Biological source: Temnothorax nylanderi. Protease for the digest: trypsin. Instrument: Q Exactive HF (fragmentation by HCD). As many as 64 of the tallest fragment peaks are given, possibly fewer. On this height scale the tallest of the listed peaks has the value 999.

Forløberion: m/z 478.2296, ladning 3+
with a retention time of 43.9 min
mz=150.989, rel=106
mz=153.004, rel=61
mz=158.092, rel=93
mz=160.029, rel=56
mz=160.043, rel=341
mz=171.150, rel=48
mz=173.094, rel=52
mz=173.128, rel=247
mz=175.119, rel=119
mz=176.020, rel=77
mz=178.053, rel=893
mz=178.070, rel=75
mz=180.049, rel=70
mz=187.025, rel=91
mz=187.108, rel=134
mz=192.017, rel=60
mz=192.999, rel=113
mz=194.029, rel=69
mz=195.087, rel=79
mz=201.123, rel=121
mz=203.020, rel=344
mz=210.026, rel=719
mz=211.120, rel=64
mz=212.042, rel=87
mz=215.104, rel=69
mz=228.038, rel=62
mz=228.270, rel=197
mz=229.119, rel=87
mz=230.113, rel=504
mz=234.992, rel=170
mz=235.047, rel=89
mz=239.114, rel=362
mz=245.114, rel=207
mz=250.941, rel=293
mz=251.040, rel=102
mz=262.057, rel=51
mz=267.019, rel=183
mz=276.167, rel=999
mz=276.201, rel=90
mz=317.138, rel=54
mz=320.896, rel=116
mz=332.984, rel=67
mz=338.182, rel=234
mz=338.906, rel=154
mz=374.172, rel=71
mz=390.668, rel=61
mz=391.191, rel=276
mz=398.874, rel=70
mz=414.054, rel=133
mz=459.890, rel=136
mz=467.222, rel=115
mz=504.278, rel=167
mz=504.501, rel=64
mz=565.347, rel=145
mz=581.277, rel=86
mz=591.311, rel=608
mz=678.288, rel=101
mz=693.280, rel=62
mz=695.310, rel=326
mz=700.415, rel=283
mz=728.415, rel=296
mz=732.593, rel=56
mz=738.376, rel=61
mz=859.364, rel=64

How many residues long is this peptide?
12 residues long.

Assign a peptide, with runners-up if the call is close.
#1 THVENNFSIDTR (confidence 90%)

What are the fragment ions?
276.17 is y2, 591.31 is y5, 239.11 is b2, 695.31 is b6, 391.19 is y3, 338.18 is b3, 504.28 is y4, 175.12 is y1, 467.22 is b4, 678.29 is b6-NH3, 158.09 is y1-NH3, 374.17 is y3-NH3, 211.12 is a2, 738.38 is y6

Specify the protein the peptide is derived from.
Filamin-A isoform X6 (LOC112459901, A0A6J1QE50, Temnothorax curvispinosus), residues 1954 to 1965 (other genes whose proteins hold it: 1).

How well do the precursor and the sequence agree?
The deviation from the calculated m/z of 478.2320 is -5.1 ppm.